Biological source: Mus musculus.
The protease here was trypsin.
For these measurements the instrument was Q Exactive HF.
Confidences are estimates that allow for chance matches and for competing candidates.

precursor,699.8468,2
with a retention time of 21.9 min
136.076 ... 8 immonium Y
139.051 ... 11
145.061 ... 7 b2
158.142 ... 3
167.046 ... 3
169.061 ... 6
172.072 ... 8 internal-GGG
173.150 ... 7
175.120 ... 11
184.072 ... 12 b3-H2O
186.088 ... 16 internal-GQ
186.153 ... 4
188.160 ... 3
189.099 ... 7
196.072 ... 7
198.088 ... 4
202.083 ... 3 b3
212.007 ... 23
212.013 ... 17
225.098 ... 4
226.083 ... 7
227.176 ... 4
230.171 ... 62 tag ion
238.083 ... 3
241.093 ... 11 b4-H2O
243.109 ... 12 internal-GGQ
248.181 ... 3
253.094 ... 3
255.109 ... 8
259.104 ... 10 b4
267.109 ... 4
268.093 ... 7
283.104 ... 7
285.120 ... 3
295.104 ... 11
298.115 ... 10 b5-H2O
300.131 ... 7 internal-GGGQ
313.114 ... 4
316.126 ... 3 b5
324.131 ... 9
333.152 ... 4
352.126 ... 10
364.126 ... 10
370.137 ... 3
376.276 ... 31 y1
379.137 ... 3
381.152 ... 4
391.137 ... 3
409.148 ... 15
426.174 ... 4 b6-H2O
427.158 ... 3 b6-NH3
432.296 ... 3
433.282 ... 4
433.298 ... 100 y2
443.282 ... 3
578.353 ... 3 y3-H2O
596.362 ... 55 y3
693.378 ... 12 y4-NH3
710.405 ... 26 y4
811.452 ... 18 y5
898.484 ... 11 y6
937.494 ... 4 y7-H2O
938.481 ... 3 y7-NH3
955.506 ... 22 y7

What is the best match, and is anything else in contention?
GSGGGQGSTNYGK[TMT6plex]
Probability correct: 99%
Lower-ranked matches: none

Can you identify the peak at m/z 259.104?
At m/z 259.104 the ion is b4, which denotes the first 4 residues (GSGG), charge 1+.

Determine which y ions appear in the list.
y1, y2, y3, y4, y5, y6 and y7.

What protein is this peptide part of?
Heterogeneous nuclear ribonucleoprotein A/B (Hnrnpab, Q99020), residues 259 to 271.